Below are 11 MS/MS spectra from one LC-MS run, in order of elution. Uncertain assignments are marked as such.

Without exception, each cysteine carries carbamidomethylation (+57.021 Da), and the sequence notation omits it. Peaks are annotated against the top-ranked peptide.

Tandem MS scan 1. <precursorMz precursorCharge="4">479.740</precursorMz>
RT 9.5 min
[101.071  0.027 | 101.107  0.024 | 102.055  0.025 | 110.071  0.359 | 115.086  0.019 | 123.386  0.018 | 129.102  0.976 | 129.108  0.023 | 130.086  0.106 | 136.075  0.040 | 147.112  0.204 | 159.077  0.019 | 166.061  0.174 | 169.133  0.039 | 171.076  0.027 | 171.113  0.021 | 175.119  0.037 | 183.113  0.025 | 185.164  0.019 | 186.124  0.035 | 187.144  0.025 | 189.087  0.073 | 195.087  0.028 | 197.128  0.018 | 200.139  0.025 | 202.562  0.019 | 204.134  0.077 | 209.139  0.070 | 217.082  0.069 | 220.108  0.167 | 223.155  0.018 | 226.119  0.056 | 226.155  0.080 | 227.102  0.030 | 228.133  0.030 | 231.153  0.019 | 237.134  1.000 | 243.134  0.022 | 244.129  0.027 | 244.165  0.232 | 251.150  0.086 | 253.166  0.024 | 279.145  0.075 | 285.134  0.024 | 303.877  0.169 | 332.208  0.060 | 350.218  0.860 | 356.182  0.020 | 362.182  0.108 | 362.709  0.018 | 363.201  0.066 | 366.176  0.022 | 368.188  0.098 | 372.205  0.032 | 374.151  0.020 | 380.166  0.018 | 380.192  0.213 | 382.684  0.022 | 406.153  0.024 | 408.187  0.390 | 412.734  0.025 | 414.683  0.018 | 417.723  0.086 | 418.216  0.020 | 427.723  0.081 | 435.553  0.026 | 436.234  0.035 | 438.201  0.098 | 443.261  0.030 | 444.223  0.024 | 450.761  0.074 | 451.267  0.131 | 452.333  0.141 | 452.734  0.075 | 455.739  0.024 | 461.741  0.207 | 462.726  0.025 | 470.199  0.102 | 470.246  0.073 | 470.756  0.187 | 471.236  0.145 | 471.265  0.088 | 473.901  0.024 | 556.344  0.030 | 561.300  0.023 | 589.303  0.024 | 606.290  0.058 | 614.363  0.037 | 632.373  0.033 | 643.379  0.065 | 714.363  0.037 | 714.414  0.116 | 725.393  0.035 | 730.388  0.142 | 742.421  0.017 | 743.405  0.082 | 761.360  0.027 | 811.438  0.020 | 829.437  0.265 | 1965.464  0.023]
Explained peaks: none made
Putative peptide: no peptide assigned

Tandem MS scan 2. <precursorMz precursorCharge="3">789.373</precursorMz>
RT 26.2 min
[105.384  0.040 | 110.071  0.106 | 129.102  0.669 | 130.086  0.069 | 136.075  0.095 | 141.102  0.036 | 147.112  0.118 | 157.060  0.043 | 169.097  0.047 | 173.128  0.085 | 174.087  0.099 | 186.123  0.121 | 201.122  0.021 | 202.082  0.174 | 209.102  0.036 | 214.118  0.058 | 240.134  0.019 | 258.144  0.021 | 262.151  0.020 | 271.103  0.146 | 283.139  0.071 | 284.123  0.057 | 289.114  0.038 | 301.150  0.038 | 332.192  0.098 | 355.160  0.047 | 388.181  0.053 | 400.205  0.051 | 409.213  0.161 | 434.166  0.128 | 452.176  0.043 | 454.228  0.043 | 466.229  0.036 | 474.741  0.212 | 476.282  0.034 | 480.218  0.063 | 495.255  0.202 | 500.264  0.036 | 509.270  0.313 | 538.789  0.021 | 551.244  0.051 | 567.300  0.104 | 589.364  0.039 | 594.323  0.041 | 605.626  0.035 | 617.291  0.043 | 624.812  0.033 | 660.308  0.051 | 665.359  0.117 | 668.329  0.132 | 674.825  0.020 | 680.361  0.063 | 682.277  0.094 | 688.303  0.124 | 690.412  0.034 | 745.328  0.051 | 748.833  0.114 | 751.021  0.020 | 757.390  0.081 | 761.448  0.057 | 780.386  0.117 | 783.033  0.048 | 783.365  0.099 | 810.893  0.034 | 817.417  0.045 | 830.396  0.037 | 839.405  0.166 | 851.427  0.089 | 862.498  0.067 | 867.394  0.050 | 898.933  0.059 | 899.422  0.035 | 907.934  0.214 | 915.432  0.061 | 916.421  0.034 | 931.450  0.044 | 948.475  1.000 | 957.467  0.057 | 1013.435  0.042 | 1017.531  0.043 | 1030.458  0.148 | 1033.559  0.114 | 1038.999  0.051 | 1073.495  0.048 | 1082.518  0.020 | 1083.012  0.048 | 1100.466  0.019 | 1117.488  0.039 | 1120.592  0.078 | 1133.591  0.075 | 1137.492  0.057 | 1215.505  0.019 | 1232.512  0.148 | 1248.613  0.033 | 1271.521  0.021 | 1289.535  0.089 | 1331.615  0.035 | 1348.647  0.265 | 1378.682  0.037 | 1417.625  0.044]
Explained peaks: none made
Putative peptide: not identified

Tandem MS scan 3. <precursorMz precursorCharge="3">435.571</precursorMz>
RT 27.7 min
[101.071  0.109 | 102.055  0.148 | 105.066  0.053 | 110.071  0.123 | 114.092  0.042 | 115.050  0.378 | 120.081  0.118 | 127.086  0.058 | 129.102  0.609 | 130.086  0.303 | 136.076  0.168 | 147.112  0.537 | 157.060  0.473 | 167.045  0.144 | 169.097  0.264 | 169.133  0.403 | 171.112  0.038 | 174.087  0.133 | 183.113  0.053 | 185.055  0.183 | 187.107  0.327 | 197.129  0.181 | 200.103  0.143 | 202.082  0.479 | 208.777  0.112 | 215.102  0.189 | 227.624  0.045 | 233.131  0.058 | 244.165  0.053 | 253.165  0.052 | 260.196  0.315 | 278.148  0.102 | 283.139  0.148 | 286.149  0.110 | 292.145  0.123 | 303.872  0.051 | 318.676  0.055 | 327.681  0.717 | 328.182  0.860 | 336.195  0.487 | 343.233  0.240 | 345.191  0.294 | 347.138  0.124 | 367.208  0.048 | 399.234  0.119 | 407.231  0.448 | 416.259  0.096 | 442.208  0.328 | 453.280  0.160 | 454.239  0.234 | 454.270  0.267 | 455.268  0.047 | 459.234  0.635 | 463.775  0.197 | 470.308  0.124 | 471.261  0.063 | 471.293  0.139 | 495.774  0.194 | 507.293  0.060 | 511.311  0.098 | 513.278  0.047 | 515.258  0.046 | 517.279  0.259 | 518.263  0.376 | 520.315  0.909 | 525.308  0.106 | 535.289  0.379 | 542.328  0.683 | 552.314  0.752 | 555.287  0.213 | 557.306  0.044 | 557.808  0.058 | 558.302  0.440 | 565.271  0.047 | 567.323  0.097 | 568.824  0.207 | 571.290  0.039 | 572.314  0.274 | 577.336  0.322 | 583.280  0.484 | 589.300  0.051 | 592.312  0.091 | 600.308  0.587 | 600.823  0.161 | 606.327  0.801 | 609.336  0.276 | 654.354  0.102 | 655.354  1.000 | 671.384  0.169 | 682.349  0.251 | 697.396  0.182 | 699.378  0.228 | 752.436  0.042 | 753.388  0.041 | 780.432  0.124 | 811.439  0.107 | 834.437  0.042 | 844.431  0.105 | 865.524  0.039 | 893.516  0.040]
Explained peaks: {"147.112": "y1", "260.196": "y2", "407.231": "y3", "535.289": "y4", "606.327": "y5", "834.437": "y7", "495.774": "y8++", "552.314": "y9++", "609.336": "y10++", "202.082": "b2", "600.308": "b5", "699.378": "b6", "129.102": "y1-H2O", "130.086": "y1-NH3", "343.233": "y3-CH4SO", "471.293": "y4-CH4SO", "517.279": "y4-H2O", "518.263": "y4-NH3", "542.328": "y5-CH4SO", "589.300": "y5-NH3", "463.775": "y8-CH4SO++", "520.315": "y9-CH4SO++", "577.336": "y10-CH4SO++", "600.823": "y10-NH3++", "185.055": "b2-NH3", "454.239": "b4-NH3", "227.624": "b4-NH3++", "583.280": "b5-NH3", "292.145": "b5-NH3++", "682.349": "b6-NH3", "753.388": "b7-NH3", "571.290": "b10-NH3++", "174.087": "a2", "572.314": "a5", "671.384": "a6", "347.138": "int(AQM(ox))", "399.234": "int(LRE)", "513.278": "int(NLRE)", "101.071": "imm(Q)", "102.055": "imm(E)"}
Putative peptide: SNLREVAQM(ox)LK
Match probability: 99%
Modified residues: oxidation on M9
Backbone bonds with an ion: 10 of 10
Organism: Homo sapiens
Stretches of unproven order: none

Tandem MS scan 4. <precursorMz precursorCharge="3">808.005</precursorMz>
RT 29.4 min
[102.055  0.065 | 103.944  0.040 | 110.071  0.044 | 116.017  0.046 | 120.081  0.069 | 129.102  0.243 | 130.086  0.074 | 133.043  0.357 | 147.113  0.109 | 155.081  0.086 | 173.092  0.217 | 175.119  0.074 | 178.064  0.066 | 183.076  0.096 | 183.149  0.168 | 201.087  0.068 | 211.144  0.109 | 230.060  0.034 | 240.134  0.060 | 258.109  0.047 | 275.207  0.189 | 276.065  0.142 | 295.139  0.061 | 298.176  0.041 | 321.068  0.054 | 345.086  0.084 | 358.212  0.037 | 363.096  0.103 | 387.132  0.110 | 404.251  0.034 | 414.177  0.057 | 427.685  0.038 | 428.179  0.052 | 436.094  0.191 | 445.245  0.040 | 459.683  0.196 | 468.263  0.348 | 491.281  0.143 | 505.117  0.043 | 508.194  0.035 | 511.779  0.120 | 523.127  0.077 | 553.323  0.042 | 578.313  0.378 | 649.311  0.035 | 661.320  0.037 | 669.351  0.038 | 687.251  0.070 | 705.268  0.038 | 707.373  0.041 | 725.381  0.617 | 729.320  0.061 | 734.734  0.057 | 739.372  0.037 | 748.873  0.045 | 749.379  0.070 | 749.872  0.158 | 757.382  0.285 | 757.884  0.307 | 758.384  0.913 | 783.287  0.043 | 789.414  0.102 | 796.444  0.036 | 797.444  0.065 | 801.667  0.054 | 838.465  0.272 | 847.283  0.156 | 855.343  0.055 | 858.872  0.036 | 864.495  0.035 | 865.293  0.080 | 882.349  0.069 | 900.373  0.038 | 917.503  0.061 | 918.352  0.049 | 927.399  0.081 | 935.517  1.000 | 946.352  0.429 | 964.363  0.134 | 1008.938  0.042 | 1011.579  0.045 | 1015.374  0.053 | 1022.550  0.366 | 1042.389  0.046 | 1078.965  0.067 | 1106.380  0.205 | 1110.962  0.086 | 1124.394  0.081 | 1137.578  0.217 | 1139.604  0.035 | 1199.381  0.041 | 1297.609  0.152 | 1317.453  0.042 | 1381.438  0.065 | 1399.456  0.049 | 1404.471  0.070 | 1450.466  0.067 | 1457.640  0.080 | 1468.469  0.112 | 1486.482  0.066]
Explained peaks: none made
Putative peptide: unknown

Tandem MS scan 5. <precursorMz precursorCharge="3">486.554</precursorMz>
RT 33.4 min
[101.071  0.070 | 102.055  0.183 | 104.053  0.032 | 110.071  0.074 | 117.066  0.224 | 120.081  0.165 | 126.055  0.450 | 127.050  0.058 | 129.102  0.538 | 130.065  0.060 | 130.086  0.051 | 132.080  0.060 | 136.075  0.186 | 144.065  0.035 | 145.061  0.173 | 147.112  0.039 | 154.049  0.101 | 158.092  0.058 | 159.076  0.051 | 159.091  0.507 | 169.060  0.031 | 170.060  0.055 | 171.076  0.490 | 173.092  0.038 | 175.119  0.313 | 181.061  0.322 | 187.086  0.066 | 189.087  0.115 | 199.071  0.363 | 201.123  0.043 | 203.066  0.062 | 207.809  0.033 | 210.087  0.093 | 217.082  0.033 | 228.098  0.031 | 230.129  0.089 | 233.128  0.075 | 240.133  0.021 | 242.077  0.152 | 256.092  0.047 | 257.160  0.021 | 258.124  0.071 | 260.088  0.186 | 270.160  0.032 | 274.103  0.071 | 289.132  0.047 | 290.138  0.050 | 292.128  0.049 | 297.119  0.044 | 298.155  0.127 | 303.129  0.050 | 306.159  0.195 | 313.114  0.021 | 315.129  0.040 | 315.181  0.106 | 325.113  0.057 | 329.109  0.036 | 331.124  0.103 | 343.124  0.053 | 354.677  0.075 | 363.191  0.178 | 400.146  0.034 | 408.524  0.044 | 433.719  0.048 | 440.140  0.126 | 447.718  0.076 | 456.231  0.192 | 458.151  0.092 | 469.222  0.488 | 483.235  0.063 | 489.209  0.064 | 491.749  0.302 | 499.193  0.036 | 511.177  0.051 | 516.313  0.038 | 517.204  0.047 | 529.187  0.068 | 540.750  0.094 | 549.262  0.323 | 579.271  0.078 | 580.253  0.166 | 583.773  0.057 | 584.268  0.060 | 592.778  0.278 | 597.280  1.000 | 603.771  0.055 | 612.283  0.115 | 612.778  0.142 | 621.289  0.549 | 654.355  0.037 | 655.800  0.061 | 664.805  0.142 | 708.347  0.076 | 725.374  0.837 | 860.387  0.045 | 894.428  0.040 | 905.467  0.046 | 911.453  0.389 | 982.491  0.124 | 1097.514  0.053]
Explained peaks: {"175.119": "y1", "306.159": "y2", "469.222": "y3", "597.280": "y4", "725.374": "y5", "363.191": "y5++", "911.453": "y6", "456.231": "y6++", "982.491": "y7", "491.749": "y7++", "1097.514": "y8", "549.262": "y8++", "592.778": "y9++", "621.289": "y10++", "664.805": "y11++", "217.082": "b2", "274.103": "b3", "158.092": "y1-NH3", "289.132": "y2-NH3", "579.271": "y4-H2O", "580.253": "y4-NH3", "708.347": "y5-NH3", "354.677": "y5-NH3++", "894.428": "y6-NH3", "447.718": "y6-NH3++", "483.235": "y7-NH3++", "540.750": "y8-NH3++", "583.773": "y9-H2O++", "584.268": "y9-NH3++", "612.283": "y10-H2O++", "612.778": "y10-NH3++", "655.800": "y11-H2O++", "199.071": "b2-H2O", "256.092": "b3-H2O", "343.124": "b4-H2O", "458.151": "b5-H2O", "529.187": "b6-H2O", "102.055": "a1", "189.087": "a2", "117.066": "int(SG-CO)", "127.050": "int(SG-H2O)", "145.061": "int(SG)", "203.066": "int(SD)", "230.129": "int(AW-CO)", "242.077": "int(GSD-H2O)", "257.160": "int(KQ)", "258.124": "int(AW)", "260.088": "int(GSD)", "292.128": "int(QY)", "315.181": "int(WK)", "331.124": "int(GSDA)", "101.071": "imm(Q)", "104.053": "imm(M)", "136.075": "imm(Y)", "159.091": "imm(W)"}
Putative peptide: ESGSDAWKQYMR
Match probability: 99%
Modified residues: none
Backbone bonds with an ion: 11 of 11
Organism: Homo sapiens
Stretches of unproven order: none

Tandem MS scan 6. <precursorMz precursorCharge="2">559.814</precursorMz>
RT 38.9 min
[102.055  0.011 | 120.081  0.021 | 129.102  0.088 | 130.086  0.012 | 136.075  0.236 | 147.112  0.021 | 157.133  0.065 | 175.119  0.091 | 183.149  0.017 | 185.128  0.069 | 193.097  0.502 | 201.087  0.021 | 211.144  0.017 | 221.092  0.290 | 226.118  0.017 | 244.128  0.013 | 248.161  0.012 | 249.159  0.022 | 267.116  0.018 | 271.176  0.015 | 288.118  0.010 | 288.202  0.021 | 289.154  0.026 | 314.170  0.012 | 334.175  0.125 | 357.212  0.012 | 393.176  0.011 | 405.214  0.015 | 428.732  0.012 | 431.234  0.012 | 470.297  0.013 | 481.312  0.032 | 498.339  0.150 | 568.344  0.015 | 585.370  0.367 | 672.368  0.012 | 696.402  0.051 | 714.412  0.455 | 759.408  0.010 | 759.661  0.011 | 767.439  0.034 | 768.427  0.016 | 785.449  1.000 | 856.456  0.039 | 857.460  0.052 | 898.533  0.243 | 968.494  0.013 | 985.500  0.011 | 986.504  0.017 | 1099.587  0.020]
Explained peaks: {"175.119": "y1", "288.202": "y2", "498.339": "y4", "585.370": "y5", "714.412": "y6", "785.449": "y7", "898.533": "y8", "221.092": "b2", "334.175": "b3", "405.214": "b4", "271.176": "y2-NH3", "481.312": "y4-NH3", "568.344": "y5-NH3", "696.402": "y6-H2O", "767.439": "y7-H2O", "768.427": "y7-NH3", "193.097": "a2", "157.133": "int(IA-CO)", "183.149": "int(PI-CO)", "185.128": "int(IA)", "201.087": "int(AE)", "211.144": "int(PI)", "288.118": "int(AES)", "314.170": "int(IAE)", "102.055": "imm(E)", "136.075": "imm(Y)"}
Putative peptide: GYIAESPILR
Match probability: 99%
Modified residues: none
Backbone bonds with an ion: 7 of 9
Organism: Homo sapiens
Stretches of unproven order: G1-Y2, P7-I8

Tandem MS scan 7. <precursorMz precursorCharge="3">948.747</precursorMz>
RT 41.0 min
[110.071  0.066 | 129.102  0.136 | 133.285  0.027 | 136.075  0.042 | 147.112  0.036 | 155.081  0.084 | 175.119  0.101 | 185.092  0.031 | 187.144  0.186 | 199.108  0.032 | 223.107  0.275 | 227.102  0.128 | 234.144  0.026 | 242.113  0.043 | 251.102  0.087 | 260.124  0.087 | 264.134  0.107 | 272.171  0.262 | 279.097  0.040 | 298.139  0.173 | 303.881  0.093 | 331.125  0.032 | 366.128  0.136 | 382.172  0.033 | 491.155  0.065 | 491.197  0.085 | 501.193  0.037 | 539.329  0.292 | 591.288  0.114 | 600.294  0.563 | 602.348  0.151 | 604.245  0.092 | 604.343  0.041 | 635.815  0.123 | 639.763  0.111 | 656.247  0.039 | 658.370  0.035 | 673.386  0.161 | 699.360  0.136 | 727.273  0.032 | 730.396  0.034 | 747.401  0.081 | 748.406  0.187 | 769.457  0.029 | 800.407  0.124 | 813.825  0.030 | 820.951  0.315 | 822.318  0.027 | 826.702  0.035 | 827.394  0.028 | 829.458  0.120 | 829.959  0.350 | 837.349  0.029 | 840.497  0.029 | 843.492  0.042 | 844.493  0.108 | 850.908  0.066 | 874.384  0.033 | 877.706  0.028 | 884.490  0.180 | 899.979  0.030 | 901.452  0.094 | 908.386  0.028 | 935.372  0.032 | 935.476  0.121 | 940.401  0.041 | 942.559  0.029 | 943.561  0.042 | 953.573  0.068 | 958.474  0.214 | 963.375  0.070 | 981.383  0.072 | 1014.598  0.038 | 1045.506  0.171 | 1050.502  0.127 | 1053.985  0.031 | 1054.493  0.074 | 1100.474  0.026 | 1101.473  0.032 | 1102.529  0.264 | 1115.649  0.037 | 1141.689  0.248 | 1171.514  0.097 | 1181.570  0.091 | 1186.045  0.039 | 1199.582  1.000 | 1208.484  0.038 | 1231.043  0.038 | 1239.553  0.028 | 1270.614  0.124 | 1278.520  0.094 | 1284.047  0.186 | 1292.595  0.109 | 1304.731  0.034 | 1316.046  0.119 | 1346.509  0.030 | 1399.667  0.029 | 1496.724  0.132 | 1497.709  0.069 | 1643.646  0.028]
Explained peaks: none made
Putative peptide: no confident match

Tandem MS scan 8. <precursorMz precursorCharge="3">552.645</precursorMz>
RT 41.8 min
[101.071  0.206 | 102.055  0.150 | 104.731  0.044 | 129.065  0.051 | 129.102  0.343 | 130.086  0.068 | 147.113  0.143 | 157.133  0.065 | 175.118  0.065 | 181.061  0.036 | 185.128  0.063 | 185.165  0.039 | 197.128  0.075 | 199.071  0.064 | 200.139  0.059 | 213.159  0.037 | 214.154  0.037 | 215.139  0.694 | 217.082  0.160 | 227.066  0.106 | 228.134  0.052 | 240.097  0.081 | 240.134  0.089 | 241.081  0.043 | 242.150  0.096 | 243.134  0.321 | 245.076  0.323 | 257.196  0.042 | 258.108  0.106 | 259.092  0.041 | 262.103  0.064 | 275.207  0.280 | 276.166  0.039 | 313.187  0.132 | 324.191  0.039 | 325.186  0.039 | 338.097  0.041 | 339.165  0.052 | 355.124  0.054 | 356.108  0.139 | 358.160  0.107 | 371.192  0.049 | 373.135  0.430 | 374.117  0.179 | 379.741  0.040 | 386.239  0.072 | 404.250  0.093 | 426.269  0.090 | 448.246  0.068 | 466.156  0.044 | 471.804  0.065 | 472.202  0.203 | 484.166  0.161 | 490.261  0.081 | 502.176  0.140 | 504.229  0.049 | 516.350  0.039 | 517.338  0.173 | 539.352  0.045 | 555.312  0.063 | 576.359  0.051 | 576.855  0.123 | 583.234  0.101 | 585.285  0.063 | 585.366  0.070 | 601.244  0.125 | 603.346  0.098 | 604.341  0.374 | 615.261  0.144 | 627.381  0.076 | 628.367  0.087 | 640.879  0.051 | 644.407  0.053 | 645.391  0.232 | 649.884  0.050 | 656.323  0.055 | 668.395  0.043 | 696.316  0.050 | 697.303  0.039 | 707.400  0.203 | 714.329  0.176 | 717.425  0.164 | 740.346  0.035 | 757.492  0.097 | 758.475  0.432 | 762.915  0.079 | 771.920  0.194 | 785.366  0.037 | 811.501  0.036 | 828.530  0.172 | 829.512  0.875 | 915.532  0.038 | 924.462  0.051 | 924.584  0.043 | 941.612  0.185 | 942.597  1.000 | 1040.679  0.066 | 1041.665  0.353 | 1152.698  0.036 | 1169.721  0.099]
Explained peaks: none made
Putative peptide: unknown

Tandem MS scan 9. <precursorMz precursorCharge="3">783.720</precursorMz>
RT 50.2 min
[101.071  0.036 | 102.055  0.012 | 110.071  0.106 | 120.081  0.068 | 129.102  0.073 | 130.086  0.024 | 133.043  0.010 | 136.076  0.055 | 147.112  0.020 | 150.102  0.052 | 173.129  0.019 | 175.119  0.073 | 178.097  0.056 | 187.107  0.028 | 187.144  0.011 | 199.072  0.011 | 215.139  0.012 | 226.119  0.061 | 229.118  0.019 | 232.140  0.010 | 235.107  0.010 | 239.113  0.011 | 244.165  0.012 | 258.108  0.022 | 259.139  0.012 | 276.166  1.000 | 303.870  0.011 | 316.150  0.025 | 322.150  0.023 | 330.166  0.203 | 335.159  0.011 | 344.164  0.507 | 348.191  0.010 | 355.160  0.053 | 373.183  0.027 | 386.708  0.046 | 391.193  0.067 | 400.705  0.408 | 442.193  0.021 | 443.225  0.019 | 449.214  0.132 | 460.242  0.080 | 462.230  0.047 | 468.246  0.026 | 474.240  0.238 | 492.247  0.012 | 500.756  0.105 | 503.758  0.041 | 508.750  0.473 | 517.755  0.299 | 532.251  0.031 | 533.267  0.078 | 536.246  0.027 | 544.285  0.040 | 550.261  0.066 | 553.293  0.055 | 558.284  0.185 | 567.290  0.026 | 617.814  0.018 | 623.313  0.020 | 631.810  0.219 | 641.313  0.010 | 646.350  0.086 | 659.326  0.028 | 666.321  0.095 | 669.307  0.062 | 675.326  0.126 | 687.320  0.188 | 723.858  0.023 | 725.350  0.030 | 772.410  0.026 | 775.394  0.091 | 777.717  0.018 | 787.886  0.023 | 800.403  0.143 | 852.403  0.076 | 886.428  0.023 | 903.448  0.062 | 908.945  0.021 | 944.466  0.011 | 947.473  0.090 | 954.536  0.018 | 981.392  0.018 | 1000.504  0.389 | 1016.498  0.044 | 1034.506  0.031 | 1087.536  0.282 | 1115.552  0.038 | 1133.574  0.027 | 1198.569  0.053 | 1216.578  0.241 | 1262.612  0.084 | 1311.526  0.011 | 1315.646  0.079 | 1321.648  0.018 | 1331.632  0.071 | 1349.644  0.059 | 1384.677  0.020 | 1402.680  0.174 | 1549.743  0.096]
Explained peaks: none made
Putative peptide: none found

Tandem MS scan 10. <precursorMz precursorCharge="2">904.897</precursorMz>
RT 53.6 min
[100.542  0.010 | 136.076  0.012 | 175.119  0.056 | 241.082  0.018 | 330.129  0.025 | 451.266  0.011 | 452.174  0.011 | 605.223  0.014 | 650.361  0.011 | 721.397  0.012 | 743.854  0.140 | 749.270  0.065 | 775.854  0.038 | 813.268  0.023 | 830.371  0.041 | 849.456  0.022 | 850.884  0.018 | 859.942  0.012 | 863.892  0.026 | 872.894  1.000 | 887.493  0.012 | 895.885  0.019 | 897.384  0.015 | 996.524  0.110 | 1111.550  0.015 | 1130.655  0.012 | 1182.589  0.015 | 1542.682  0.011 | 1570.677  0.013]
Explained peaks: none made
Putative peptide: none found

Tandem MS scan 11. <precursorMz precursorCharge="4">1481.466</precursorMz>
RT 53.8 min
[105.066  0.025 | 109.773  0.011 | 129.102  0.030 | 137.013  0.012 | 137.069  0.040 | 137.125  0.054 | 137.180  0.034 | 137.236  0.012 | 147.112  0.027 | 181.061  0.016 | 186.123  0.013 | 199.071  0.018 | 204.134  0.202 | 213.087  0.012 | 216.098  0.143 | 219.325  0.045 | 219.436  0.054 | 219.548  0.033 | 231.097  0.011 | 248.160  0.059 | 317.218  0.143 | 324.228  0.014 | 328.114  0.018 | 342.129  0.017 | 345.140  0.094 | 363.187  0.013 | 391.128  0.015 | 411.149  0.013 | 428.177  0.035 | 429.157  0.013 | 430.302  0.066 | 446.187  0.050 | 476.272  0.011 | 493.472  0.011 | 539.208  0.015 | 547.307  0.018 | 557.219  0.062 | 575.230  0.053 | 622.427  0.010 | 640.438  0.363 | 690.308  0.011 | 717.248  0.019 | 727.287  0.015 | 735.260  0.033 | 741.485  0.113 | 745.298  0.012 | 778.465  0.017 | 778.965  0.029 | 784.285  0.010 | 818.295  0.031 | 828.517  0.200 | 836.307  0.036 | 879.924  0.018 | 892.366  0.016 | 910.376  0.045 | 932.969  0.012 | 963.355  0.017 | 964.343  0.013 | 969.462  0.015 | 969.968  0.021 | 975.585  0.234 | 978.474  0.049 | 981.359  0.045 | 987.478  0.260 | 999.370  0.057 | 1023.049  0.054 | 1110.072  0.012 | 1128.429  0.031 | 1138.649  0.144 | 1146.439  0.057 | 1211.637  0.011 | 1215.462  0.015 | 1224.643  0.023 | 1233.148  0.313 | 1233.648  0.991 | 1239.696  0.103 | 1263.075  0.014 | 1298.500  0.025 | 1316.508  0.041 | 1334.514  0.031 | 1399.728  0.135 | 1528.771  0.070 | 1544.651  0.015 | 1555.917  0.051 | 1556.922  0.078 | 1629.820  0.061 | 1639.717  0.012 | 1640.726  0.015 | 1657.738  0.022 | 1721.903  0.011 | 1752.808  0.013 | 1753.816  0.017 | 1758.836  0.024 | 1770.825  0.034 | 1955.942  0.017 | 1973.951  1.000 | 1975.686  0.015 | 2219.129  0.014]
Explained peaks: none made
Putative peptide: unidentified

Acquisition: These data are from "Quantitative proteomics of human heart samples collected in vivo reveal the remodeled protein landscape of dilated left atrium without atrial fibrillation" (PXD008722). The specimen is from Homo sapiens. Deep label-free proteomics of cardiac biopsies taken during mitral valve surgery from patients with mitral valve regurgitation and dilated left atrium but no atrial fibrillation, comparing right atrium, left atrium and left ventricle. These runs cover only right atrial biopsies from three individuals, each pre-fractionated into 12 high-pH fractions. Recorded for this sample: material: right atrium biopsy; clinical group: mitral valve regurgitation; fraction: 1. Cleavage enzyme: trypsin. Measured on Q Exactive (HCD).